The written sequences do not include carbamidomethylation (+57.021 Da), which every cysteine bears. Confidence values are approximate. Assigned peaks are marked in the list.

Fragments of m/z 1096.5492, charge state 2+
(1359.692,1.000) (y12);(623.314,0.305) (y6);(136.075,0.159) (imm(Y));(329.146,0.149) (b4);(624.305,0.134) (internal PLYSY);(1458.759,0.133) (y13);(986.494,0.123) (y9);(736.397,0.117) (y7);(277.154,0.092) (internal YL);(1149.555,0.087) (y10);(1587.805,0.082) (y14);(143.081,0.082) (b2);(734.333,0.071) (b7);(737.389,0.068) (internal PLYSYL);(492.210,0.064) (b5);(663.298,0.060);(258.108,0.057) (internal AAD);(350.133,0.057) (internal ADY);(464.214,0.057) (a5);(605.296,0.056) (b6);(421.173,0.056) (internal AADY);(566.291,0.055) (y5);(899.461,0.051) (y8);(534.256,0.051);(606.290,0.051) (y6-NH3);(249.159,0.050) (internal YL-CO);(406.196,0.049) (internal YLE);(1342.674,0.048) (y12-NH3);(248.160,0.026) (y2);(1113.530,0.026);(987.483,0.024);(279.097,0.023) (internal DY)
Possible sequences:
#1 AAADYLEVPLYSYLGGFNTK (prob. 99%)
PTMs: none; Molecular formula: C103H150N22O31; Monoisotopic mass: 2191.0837 Da; Error: +0.1 ppm; Backbone bonds with an ion: 13 of 19; Observed mass: 2191.084 Da; Order not shown by the fragments: A3-D4, P9-L10, G16-N18, T19-K20

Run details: The proteins had been digested by trypsin. Spectrometer: Q Exactive.